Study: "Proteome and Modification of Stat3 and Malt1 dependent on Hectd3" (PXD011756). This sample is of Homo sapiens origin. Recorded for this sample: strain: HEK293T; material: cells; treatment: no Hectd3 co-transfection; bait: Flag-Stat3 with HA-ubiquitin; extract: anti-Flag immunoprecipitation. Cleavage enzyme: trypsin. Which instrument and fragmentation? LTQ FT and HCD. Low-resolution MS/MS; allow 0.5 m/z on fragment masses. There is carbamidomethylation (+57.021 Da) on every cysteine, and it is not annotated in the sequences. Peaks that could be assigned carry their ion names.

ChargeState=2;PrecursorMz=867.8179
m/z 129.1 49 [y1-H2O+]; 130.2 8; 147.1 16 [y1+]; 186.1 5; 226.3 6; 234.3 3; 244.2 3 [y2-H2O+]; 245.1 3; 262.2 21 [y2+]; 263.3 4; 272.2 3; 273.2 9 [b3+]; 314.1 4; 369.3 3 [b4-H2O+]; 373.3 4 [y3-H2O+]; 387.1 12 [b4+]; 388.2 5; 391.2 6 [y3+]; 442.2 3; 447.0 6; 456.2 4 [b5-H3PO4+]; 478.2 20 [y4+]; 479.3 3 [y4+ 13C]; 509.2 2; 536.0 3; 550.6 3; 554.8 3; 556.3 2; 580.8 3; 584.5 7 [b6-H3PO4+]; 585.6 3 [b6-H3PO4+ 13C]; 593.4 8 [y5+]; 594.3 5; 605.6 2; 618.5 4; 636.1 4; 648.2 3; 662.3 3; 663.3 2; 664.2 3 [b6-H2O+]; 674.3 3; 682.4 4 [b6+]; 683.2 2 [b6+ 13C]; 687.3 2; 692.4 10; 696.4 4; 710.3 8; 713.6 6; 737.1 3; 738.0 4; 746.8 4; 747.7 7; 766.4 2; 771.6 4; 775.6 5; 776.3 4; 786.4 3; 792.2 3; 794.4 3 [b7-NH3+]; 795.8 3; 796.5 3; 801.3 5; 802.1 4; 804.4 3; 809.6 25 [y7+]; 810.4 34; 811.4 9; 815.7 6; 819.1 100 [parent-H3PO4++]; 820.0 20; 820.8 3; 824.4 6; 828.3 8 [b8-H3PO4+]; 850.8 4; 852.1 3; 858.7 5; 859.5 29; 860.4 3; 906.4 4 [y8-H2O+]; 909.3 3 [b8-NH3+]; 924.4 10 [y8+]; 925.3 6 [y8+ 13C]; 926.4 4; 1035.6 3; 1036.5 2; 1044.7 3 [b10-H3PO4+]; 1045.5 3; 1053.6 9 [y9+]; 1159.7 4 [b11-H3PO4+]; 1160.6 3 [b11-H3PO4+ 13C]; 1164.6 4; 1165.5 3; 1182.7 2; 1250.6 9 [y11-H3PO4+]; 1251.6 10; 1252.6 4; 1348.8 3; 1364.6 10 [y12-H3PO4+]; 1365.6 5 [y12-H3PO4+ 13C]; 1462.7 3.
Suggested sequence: SGKNS[Phospho]QEDSEDSEDK, probability 98%
Chemical formula: C62H100N19O37P
Monoisotopic mass: 1733.6265 Da
Intensity explained: 52%
Cleavages seen: 10 of 14
Protein match: Nuclear ubiquitous casein and cyclin-dependent kinase substrate 1 (NUCKS1, Q9H1E3)
Location: 50-64
Measured neutral mass: 1733.621 Da